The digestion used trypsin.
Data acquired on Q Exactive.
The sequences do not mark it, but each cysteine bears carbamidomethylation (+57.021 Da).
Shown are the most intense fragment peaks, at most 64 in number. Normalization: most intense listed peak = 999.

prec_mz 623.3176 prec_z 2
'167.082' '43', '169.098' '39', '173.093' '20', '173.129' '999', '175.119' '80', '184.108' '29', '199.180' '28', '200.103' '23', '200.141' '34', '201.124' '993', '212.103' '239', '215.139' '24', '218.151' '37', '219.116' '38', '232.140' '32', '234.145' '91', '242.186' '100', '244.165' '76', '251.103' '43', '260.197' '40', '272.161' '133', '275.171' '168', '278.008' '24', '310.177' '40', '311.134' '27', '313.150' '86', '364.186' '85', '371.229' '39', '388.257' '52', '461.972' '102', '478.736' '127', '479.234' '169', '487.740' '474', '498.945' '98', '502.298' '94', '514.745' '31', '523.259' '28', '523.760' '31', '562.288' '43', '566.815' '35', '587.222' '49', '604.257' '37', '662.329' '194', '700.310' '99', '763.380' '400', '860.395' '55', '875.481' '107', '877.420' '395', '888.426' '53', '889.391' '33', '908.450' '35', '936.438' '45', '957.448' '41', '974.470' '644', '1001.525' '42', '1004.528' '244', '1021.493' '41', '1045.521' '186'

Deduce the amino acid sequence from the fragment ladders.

Precursor m/z = 623.3176, charge = 2+, neutral mass = 1244.621 Da.

y ladder, starting at 19.018 for water plus a proton, read from the C-terminus:
y2 218.151: +199.133 = a gap consistent with A + K
y3 275.171: +57.020 = G
y4 388.257: +113.086 = L/I
y5 502.298: +114.041 = N
y6 662.329: +160.031 = C(+57.02)
y7 763.380: +101.051 = T
y8 877.420: +114.040 = N
y9 974.470: +97.050 = P
From: last y ion; to: whole peptide (MH+); difference: 271.16 = an open gap

From a start of one proton (1.007), the b ions read from the N-terminal end:
b2 201.124: +200.117 = a gap consistent with L/I + S, or T + V
b3 272.161: +71.037 = A

From these steps alone: {200.117}APNTCNLG{199.133}. Read L as L or I.

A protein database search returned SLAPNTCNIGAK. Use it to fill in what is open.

200.117 = SL (calculated 200.116)
199.133 = AK (calculated 199.132)
Total: 1244.618 Da calculated, 1244.621 Da from the precursor.

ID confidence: 99%
Assignments: 169.098: int. AP; 173.129: a2; 184.108: int. PN-CO; 200.141: y2-H2O; 201.124: b2; 212.103: int. PN; 218.151: y2; 244.165: a3; 272.161: b3; 275.171: y3; 313.150: int. PNT; 371.229: y4-NH3; 388.257: y4; 478.736: y9-H2O^2; 487.740: y9^2; 502.298: y5; 514.745: y10-NH3^2; 523.259: y10^2; 523.760: y10^2+i; 587.222: int. PNTCN; 662.329: y6; 700.310: int. PNTCNI; 763.380: y7; 860.395: y8-NH3; 877.420: y8; 957.448: y9-NH3; 974.470: y9